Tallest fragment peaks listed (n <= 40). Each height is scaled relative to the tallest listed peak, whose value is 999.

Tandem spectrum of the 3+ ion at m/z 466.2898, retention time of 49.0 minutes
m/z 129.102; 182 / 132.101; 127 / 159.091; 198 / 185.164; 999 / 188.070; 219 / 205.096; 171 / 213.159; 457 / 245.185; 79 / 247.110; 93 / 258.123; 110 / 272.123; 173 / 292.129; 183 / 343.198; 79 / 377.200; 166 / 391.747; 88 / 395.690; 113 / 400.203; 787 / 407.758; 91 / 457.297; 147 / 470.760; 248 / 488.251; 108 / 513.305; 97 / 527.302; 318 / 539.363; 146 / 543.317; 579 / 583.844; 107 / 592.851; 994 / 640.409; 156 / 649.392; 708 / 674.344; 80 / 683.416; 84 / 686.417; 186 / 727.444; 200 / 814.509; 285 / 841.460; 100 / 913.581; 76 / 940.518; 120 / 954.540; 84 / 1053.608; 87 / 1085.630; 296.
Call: VLVGDVKDRVAIL
How sure: near certain
Alternatives: none found
PTMs: none
Elemental formula: C63H113N17O18
Share of listed intensity explained: 57%
Bond coverage: 8 of 12
Ions assigned:
m/z 185.164: a2+
m/z 592.851: y11++
m/z 649.392: y12++
m/z 543.317: y10++
m/z 213.159: b2+
m/z 1085.630: y10+
m/z 814.509: y7+
m/z 686.417: y6+
m/z 272.123: int. VGD
m/z 457.297: y8++
m/z 132.101: y1+
m/z 583.844: y11-H2O++
m/z 407.758: y7++
m/z 245.185: y2+
m/z 343.198: int. DVK
m/z 913.581: y8+

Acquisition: The sample derives from Homo sapiens. For these spectra the fragmentation method was HCD.